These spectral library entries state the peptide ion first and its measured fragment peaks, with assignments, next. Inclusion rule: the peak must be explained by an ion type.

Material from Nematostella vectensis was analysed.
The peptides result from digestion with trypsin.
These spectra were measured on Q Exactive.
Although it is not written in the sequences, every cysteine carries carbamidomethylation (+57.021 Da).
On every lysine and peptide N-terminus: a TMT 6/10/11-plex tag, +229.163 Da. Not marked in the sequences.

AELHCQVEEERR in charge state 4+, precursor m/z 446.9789
110.071;100 <Imm-H>
430.248;50 <b_2>
1105.502;43 <y_8>
543.332;36 <b_3>
460.261;31 <y_3>
175.118;27 <y_1>
1242.559;21 <y_9>
331.219;20 <y_2>
680.390;11 <b_4>
230.169;11 <tag ion>
133.043;11 <Imm-C(cam)>
301.206;10 <b_1>
515.338;10 <a_3>
652.395;10 <a_4>
968.478;9 <b_6>
289.095;9 <int(CQ)>
945.470;8 <y_7>
812.429;8 <a_5>
589.303;8 <y_4>
112.087;8 <Imm-R-NH3>
402.253;8 <a_2>
102.055;7 <Imm-E>
1088.475;6 <y_8-NH3>
817.416;6 <y_6>
701.318;6 <y_5-NH3>
840.421;4 <b_5>
927.460;4 <y_7-H2O>
442.250;4 <y_3-H2O>
572.275;4 <y_4-NH3>
718.343;4 <y_5>
800.385;4 <y_6-NH3>
443.235;4 <y_3-NH3>
388.164;3 <int(CQV)>
286.151;3 <y_4-H2O 2+>
298.095;2 <int(HC)>
544.246;2 <y_8-H2O 2+>
598.795;2 <b_8 2+>
251.149;2 <int(LH)>
273.211;2 <a_1>
314.192;2 <y_2-NH3>
1355.641;2 <y_10>
101.071;2 <Imm-Q>
223.154;2 <int(LH-CO)>
259.091;2 <int(EE)>
157.108;2 <y_1-H2O>
613.269;2 <y_9-NH3 2+>
678.323;2 <y_10 2+>
1067.549;2 <b_7>
350.672;1 <y_5-H2O 2+>
1484.677;1 <y_11>
733.840;1 <y_11-H2O 2+>
Confidence: near certain, 99%

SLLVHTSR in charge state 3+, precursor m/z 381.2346
110.071;100 <Imm-H>
430.285;82 <b_2>
543.368;70 <b_3>
500.256;67 <y_4>
363.197;45 <y_3>
482.245;36 <y_4-H2O>
317.201;26 <b_1>
175.118;23 <y_1>
642.436;17 <b_4>
402.290;15 <a_2>
599.323;12 <y_5>
262.150;12 <y_2>
515.374;11 <a_3>
239.113;8 <int(HT)>
230.169;8 <tag ion>
237.134;5 <int(VH)>
345.187;5 <y_3-H2O>
412.274;4 <b_2-H2O>
581.313;4 <y_5-H2O>
245.124;4 <y_2-NH3>
112.087;4 <Imm-R-NH3>
614.441;3 <a_4>
483.227;3 <y_4-NH3>
289.206;3 <a_1>
189.086;2 <int(TS)>
712.406;2 <y_6>
326.143;1 <int(HTS)>
161.092;1 <int(TS-CO)>
211.118;1 <int(HT-CO)>
244.139;1 <y_2-H2O>
209.139;1 <int(VH-CO)>
390.250;1 <b_5 2+>
Confidence: near certain, 99%

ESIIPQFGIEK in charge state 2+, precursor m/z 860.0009
1047.591;100 <y_7>
559.321;73 <b_3>
230.167;71 <tag ion>
672.404;65 <b_4>
376.271;36 <y_1>
446.239;36 <b_2>
531.327;24 <a_3>
359.208;21 <b_1>
822.481;17 <y_5>
675.415;16 <y_4>
505.311;14 <y_2>
120.079;13 <Imm-F>
1160.674;11 <y_8>
644.410;11 <a_4>
331.213;10 <a_1>
226.116;9 <int(PQ)>
541.312;8 <b_3-H2O>
897.513;7 <b_6>
524.303;6 <y_7 2+>
618.397;5 <y_3>
1360.790;5 <y_10>
950.544;4 <y_6>
418.246;4 <a_2>
1273.756;3 <y_9>
101.070;3 <Imm-Q>
1101.603;3 <b_8>
487.303;3 <y_2-H2O>
515.291;3 <y_7-H2O 2+>
1029.586;3 <y_7-H2O>
543.285;3 <int(PQFGI)>
1343.725;3 <b_10>
933.522;3 <y_6-NH3>
430.205;2 <int(PQFG)>
1044.585;2 <b_7>
373.184;2 <int(PQF)>
Confidence: near certain, 99%

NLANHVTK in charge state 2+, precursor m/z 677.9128
230.169;100 <tag ion>
477.321;93 <y_2>
344.212;70 <b_1>
779.433;68 <b_5>
642.375;54 <b_4>
457.296;53 <b_2>
576.390;51 <y_3>
528.332;49 <b_3>
376.274;44 <y_1>
713.448;43 <y_4>
898.526;35 <y_6>
827.491;35 <y_5>
878.501;34 <b_6>
429.300;31 <a_2>
751.439;24 <a_5>
668.906;19 <precursor-H2O 2+>
1011.610;17 <y_7>
316.217;14 <a_1>
110.071;13 <Imm-H>
979.548;12 <b_7>
810.464;9 <y_5-NH3>
850.506;8 <a_6>
500.338;8 <a_3>
614.381;7 <a_4>
390.220;6 <b_5 2+>
252.108;6 <int(NH)>
323.145;5 <int(ANH)>
506.310;5 <y_7 2+>
351.177;4 <int(NHV)>
357.228;4 <y_4 2+>
237.134;3 <int(HV)>
961.542;3 <b_7-H2O>
861.472;3 <b_6-NH3>
459.311;3 <y_2-H2O>
695.440;3 <y_4-H2O>
881.499;3 <y_6-NH3>
436.228;3 <int(LANH)>
761.423;2 <b_5-H2O>
994.589;2 <y_7-NH3>
625.348;2 <b_4-NH3>
422.214;2 <int(ANHV)>
209.139;2 <int(HV-CO)>
Confidence: near certain, 99%